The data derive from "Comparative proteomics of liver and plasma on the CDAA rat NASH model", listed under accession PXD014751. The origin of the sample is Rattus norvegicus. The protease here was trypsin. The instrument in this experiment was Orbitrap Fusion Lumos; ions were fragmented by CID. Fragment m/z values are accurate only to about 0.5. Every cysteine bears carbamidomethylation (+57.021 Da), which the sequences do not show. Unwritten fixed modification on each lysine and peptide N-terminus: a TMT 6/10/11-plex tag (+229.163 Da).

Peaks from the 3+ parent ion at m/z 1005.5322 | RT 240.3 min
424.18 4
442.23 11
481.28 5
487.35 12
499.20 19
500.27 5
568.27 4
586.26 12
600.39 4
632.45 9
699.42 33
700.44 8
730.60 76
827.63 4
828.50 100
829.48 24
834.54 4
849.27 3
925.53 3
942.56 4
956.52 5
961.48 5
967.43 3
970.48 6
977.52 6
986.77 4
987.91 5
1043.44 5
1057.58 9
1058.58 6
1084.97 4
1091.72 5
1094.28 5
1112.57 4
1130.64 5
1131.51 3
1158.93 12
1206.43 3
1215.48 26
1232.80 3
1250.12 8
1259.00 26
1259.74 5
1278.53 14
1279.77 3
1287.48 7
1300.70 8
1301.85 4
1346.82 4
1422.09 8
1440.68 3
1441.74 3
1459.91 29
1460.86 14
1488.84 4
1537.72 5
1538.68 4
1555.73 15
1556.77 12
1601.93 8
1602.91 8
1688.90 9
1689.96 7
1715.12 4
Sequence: SAVLVEPPPLNLPSAGLSSQELSGPGDGP
Certainty: fairly high
Other candidates: none in contention
Mods: only the fixed ones | Elemental formula: C130[13C]4H217N32[15N]O45 | Theoretical neutral mass: 3013.5811 Da | Bonds covered: 16 of 28 | Peptide ends: one end was not made by the enzyme | Residues the ladder does not order: S1-V3, V5-P7, P8-L10, P13-A15, G16-L17, P25-D27, G28-P29
Ion assignments: 442.23 y5, 499.20 y6, 586.26 y7, 956.52 y10, 1043.44 y11, 1130.64 y12, 1300.70 y14, 1555.73 y17, 487.35 b3, 600.39 b4, 925.53 b7, 1232.80 b10, 1346.82 b11, 1459.91 b12, 730.60 b12(2+), 1715.12 b15, 986.77 b18(2+), 1094.28 b20(2+), 1158.93 b21(2+), 1215.48 b22(2+), 1259.00 b23(2+), 1422.09 b27(2+), 424.18 y5-H2O, 481.28 y6-H2O, 568.27 y7-H2O, 1112.57 y12-H2O, 1440.68 y16-H2O, 1537.72 y17-H2O, 1091.72 a9, 699.42 y8 or b5, 828.50 b6 or y9, 1250.12 b23-H2O(2+) or b23-NH3(2+), 500.27 y6 13C, 1131.51 y12 13C, 1301.85 y14 13C, 1460.86 b12 13C, 1556.77 y17 13C